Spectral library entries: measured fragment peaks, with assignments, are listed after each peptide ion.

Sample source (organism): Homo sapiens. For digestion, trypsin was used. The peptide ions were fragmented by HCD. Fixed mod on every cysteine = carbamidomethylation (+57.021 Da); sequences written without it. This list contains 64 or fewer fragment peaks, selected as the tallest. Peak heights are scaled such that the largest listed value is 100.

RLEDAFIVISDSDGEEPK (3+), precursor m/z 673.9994
- 110.071 , 12
- 120.081 , 34 = imm(F)
- 129.102 , 36 = y1-H2O
- 130.086 , 8 = y1-NH3
- 136.076 , 14
- 147.113 , 27 = y1
- 157.133 , 26
- 159.091 , 9
- 173.128 , 11 = internal IS-CO
- 175.118 , 11
- 185.128 , 7
- 185.165 , 7
- 189.088 , 4
- 197.128 , 5
- 199.179 , 7
- 200.139 , 6
- 201.123 , 7 = internal IS
- 207.113 , 12
- 209.103 , 8
- 225.098 , 5
- 227.924 , 5
- 244.165 , 31 = y2
- 249.158 , 5
- 255.018 , 5
- 255.109 , 5
- 284.010 , 11
- 313.024 , 88
- 315.041 , 13
- 330.051 , 6
- 373.092 , 7
- 373.287 , 5
- 387.205 , 6
- 389.251 , 8
- 405.794 , 12
- 405.842 , 7
- 438.198 , 8
- 450.178 , 6
- 472.760 , 7 = b8²⁺
- 481.258 , 6
- 559.268 , 8 = y5
- 570.804 , 9
- 589.365 , 10
- 619.329 , 100
- 676.378 , 7
- 681.857 , 9
- 686.348 , 7
- 704.385 , 20
- 732.366 , 80 = b6
- 761.326 , 10 = y7
- 768.427 , 7
- 833.436 , 11
- 845.452 , 85 = b7
- 876.363 , 23 = y8
- 895.898 , 8
- 909.901 , 11
- 919.443 , 10
- 941.901 , 9
- 944.520 , 58 = b8
- 961.499 , 24
- 962.481 , 23
- 963.387 , 77 = y9
- 1076.479 , 28 = y10
- 1188.555 , 7
- 1492.094 , 8
Estimated probability: 99%